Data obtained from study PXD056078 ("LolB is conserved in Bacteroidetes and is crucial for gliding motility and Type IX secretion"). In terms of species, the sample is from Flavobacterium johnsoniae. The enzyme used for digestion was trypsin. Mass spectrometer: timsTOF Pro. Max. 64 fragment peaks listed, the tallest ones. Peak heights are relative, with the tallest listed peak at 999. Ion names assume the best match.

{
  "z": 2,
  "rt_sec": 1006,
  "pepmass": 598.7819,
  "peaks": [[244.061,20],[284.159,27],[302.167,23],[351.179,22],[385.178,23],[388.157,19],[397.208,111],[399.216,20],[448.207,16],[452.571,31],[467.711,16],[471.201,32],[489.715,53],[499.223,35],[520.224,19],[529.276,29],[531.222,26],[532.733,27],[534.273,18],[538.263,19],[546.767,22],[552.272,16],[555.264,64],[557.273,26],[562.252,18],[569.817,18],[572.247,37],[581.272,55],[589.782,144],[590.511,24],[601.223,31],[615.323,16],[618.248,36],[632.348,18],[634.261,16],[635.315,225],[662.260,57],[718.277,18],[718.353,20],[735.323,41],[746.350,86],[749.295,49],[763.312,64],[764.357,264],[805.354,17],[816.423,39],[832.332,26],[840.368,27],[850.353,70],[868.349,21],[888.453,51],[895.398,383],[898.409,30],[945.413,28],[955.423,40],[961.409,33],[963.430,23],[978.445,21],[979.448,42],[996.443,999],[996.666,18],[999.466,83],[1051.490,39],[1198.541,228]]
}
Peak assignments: 284.159: b3-H2O | 302.167: b3 | 397.208: y3 | 448.207: y7^2+ | 489.715: y8-H2O^2+ | 531.222: internal-ETHY | 534.273: y4 | 555.264: y9^2+ | 562.252: b5 | 589.782: precursor-H2O^2+ | 635.315: y5 | 746.350: y6-H2O | 764.357: y6 | 895.398: y7 | 945.413: b8-H2O | 963.430: b8 | 978.445: y8-H2O | 996.443: y8
Candidate sequences:
#1 SLTMETHYSK: 99%
Formula: C51H81N13O18S
Precursor mass error: -4.2 ppm
Cleavages seen: 8 of 9
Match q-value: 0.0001
From protein: Superoxide dismutase (SAMN05444388_105342, A0A1M5PEC3)
Species: Flavobacterium johnsoniae
Precursor neutral mass: 1195.549 Da
Order taken from the database: S9-K10